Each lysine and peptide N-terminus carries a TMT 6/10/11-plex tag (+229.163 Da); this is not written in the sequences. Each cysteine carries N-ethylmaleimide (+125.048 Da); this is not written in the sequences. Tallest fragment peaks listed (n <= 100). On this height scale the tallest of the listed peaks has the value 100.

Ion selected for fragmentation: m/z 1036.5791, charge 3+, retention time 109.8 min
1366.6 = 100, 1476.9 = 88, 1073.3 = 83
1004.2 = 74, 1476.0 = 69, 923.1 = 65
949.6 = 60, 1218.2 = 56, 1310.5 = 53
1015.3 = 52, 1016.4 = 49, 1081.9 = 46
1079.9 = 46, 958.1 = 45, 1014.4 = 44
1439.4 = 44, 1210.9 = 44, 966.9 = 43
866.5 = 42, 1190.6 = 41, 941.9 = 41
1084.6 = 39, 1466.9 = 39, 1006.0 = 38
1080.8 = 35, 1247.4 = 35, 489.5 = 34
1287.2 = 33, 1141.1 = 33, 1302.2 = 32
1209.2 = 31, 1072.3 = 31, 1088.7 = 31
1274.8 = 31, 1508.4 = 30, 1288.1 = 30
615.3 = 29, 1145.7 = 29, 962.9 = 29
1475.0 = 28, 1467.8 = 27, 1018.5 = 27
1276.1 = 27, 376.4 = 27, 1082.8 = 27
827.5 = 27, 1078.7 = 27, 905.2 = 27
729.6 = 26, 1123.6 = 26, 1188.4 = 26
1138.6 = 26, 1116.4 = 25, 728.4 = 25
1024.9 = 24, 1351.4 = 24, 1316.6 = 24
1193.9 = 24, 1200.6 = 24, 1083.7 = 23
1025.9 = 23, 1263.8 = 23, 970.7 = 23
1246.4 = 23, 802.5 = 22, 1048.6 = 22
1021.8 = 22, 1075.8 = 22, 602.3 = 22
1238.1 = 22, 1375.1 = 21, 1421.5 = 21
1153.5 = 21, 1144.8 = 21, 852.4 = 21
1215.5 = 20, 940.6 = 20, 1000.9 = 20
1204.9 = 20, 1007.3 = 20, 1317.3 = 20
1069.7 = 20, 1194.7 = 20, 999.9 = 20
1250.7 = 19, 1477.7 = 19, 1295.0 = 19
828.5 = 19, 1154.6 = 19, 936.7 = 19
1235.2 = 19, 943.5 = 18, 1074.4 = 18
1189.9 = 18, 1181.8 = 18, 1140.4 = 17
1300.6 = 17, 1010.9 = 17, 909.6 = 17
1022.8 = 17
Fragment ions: 376.4 [y1 +K]; 489.5 [y2 +L]; 802.5 [y5 +EIA]; 949.6 [y6 +F]; 1048.6 [y7 +V]; 1263.8 [y9 +SQ]; 1210.9 [y17++]; 1375.1 [y20++ +AEE]; 866.5 [b11++]; 923.1 [b12++ +I]; 966.9 [b13++ +S]; 1079.9 [b15++ +QV]; 1153.5 [b16++ +F]; 1218.2 [b17++ +E]; 1274.8 [b18++ +I]; 1310.5 [b19++ +A]; 1366.6 [b20++ +L]
First choice: EAEEENLNKSEISQVFEIALK
Confidence in the match: 99%
Other candidates: -
Modifications: only the fixed ones; Precursor mass error: +4.8 ppm; Cleavages seen: 12 of 20; Source protein: Double-stranded RNA-binding protein Staufen homolog 1 (Stau1, Q9Z108); Protein's organism: Mus musculus; Neutral mass: 3106.715 Da; Order not fixed by the main ion series: A2-E4, E5-E11

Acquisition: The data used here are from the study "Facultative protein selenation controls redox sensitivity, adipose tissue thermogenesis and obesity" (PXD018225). Source species: Mus musculus. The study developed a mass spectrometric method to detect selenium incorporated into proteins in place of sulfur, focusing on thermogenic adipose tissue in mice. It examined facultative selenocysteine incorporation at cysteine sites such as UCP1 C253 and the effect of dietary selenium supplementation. The protein sample was treated with trypsin for digestion. MS instrument: LTQ Orbitrap Velos | fragmentation: CID. The fragment scans are low resolution (about ±0.5 m/z).